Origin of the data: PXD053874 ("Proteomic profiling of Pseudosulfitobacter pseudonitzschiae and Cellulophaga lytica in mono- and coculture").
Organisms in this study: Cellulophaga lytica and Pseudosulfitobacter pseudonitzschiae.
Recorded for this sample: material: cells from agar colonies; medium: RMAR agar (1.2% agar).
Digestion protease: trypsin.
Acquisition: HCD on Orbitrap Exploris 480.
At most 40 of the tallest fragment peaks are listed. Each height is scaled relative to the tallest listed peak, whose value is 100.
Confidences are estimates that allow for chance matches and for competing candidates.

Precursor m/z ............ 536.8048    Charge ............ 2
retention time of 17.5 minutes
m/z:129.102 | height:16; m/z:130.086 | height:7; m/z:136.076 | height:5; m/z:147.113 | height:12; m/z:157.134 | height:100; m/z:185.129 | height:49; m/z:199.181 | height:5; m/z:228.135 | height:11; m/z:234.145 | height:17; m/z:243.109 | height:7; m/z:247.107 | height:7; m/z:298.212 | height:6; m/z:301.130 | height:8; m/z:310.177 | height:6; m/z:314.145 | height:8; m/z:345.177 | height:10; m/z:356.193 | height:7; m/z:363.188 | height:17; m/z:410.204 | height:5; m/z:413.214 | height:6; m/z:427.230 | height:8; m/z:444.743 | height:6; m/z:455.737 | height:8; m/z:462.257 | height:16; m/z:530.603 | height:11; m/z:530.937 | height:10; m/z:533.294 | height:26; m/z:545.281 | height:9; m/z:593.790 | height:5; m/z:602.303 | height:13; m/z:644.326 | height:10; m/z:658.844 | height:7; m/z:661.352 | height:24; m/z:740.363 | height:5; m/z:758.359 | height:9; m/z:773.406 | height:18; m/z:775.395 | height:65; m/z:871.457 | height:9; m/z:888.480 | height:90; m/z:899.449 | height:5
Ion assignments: y1-H2O (129.102) | y1-NH3 (130.086) | y1 (147.113) | a2 (157.134) | b2 (185.129) | internal-LN (228.135) | y2 (234.145) | internal-NQ (243.109) | b3 (298.212) | internal-NQA (314.145) | y3-H2O (345.177) | internal-LNQ (356.193) | y3 (363.188) | internal-NQAV (413.214) | internal-LNQA (427.230) | y8++ (444.743) | y4 (462.257) | y5 (533.294) | y6-NH3 (644.326) | y6 (661.352) | y7 (775.395) | y8-NH3 (871.457) | y8 (888.480)
ID: AILNQAVESK - almost certain, 99%
Error: +2.4 ppm; Intensity explained: 80%; Bond coverage: 8 of 9; Protein match: ATP synthase subunit delta (atpH, F0RHV4); Location: 13-22; Taxon: Cellulophaga lytica; Order not fixed by the main ion series: A1-I2